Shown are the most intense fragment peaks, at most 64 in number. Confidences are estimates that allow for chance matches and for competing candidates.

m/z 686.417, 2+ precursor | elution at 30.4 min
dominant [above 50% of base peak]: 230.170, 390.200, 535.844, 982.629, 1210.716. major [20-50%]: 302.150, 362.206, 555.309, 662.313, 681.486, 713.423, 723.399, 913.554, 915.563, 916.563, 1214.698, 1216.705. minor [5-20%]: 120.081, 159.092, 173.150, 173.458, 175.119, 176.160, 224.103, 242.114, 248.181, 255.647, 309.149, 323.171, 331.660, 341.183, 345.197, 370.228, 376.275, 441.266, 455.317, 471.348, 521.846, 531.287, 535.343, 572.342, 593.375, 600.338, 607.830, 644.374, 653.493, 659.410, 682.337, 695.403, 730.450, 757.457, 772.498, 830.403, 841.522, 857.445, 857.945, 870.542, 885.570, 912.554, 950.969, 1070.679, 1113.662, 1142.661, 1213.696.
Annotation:
mz,ion
302.150,y2+
659.410,y3+
772.498,y4+
885.570,y5+
982.629,y6+
390.200,b1+
600.338,b3+
713.423,b4+
1070.679,b5+
535.844,b5++
362.206,a1+
572.342,a3+
681.486,internal-PLLK(tmt)
159.092,imm W
230.170,cleaved tag
Peptide matches:
- (tmt)-C(cam)PLLK(tmt)PW | 95%
Modifications: a TMT 6/10/11-plex tag on the N-terminus, carbamidomethylation on C1 and a TMT 6/10/11-plex tag on K5; Elemental formula: C60[13C]8H108N12[15N]2O13S; Monoisotopic mass: 1370.8150 Da; Share of listed intensity explained: 44%; Peptide ends: one end was not made by the enzyme; Residues whose order the peaks leave open: P6-W7

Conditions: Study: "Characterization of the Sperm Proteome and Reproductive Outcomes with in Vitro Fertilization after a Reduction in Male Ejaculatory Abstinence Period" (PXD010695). The biological source of the sample is Homo sapiens. Experimental condition: material: sperm from semen; clinical group: normal. The proteins had been digested by trypsin. Spectra from Orbitrap Fusion, fragmentation method HCD.